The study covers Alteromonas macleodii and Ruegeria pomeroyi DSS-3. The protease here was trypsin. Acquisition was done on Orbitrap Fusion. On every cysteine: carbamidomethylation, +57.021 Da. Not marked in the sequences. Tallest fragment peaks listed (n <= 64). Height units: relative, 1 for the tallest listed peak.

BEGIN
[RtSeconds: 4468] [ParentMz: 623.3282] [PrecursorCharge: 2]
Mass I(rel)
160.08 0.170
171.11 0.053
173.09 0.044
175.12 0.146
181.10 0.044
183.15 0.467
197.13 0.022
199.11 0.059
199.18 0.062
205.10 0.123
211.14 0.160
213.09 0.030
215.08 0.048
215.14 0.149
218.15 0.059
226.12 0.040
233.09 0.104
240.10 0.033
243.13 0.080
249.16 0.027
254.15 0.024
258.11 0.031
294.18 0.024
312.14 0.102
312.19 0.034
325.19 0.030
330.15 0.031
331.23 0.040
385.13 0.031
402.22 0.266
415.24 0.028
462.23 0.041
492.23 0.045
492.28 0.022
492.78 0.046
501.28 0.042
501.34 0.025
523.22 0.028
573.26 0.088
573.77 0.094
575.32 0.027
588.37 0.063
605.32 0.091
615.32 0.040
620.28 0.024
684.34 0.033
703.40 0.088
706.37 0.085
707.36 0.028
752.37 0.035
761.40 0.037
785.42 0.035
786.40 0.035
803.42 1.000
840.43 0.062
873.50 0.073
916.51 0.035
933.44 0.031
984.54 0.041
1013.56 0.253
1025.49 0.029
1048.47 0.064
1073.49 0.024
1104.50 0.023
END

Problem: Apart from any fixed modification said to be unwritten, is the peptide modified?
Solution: Nope.

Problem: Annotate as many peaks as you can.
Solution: [(171.11, "int(TP-CO)"), (175.12, "y1"), (181.10, "int(TP-H2O)"), (183.15, "int(PI-CO)"), (197.13, "int(TI-H2O)"), (199.11, "int(TP)"), (205.10, "a2"), (211.14, "int(PI)"), (215.08, "b2-H2O"), (215.14, "int(TI)"), (233.09, "b2"), (294.18, "int(TPI-H2O)"), (312.14, "b3-H2O"), (312.19, "int(TPI)"), (330.15, "b3"), (402.22, "y7²⁺"), (605.32, "y5"), (706.37, "y6"), (785.42, "y7-H2O"), (786.40, "y7-NH3"), (803.42, "y7"), (916.51, "y8"), (1013.56, "y9")]

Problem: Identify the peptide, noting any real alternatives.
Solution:
  MTPIPTISTER, 99%

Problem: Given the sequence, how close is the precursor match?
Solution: The calculated m/z comes out at 623.3290, for an error of -1.3 ppm.

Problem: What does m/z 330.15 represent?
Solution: The m/z 330.15 peak is b3, meaning the first 3 residues (MTP), charge 1+.

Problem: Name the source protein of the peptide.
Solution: Acetyltransferase, GNAT family (SPO3247, Q5LNF8, Ruegeria pomeroyi), residues 1 to 11.